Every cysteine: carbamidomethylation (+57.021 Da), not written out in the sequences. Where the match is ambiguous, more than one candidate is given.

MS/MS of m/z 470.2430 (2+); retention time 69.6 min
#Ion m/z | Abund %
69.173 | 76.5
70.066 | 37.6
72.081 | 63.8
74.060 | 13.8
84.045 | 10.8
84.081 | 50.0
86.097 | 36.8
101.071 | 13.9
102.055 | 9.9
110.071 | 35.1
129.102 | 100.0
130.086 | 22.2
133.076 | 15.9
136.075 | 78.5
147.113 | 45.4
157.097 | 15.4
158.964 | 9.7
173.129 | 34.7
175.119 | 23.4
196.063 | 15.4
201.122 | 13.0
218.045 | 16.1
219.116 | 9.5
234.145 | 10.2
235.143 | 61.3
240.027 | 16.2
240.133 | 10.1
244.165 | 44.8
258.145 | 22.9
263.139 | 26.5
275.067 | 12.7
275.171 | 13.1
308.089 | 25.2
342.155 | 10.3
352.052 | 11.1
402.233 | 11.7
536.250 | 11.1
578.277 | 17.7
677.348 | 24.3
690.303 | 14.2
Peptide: VYVTSDQK
P(correct): 0.99
Runners-up: none
Mods: none
Molecular formula: C41H66N10O15
Theoretical neutral mass: 938.4709 Da
Mass error: +0.6 ppm
Cleavages seen: 4 of 7
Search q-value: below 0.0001
Source protein: Apoptosis inducing factor mitochondria associated 4 isoform X1 (aifm4, A0A8M2B3X2)
Organism: Danio rerio
Order taken from the database: V1-Y2, T4-D6
Labelled peaks:
y1 +K: 147.11
y2 +Q: 275.17
y5 +TSD: 578.28
y6 +V: 677.35
b2 +VY: 263.14
y1-H2O: 129.10
y1-NH3: 130.09
y2-NH3: 258.15
a2: 235.14
immonium V: 72.08
immonium T: 74.06
immonium Q-NH3: 84.05
immonium K-NH3: 84.08
immonium Q: 101.07
immonium Y: 136.08

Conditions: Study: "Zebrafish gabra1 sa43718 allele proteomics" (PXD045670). The sample derives from Danio rerio. Experimental condition: material: whole brain homogenate. Enzyme: trypsin. Instrument for these spectra: Q Exactive.